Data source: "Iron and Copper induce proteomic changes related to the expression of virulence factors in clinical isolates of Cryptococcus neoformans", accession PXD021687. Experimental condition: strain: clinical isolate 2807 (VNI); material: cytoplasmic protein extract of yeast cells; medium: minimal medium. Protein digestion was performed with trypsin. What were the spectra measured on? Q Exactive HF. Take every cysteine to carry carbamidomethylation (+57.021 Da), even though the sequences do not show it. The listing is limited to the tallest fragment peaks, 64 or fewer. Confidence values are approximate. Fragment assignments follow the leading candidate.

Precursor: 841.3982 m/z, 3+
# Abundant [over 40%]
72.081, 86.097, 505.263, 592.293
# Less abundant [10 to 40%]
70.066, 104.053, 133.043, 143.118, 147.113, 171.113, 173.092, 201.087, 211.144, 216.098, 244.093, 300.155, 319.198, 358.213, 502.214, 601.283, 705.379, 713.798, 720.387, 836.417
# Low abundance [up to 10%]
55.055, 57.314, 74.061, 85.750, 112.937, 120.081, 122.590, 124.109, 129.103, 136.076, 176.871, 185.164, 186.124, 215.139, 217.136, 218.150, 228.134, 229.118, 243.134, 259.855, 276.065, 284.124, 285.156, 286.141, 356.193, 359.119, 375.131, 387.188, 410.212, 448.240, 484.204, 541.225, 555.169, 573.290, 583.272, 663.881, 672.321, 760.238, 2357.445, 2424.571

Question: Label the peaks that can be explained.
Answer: immonium V (72.081) | y1^2+ (74.061) | immonium L/I (86.097) | immonium M (104.053) | y1-H2O (129.103) | immonium C(cam) (133.043) | internal VA-CO (143.118) | y1 (147.113) | internal VA (171.113) | a2 (173.092) | b2 (201.087) | y2 (218.150) | internal EV (229.118) | internal DGA (244.093) | internal DC (276.065) | internal VAN (285.156) | internal DVA (286.141) | b3 (300.155) | y3 (319.198) | internal VANA (356.193) | internal DGAD (359.119) | internal DCV (375.131) | b4 (387.188) | y4 (448.240) | b5-H2O (484.204) | b5 (502.214) | y5 (505.263) | a6 (573.290) | b6-H2O (583.272) | y6 (592.293) | b6 (601.283) | b7 (672.321) | y7 (705.379) | y8 (836.417)

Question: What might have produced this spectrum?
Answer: AEVSDVANAVIDGADCVMLSGETAK (99%)

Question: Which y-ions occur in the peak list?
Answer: y1, y2, y3, y4, y5, y6, y7 and y8.

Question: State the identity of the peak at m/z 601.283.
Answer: m/z 601.283 corresponds to b6, i.e. the first 6 residues (AEVSDV), charge 1+.

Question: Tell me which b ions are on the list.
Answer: b2, b3, b4, b5, b6 and b7.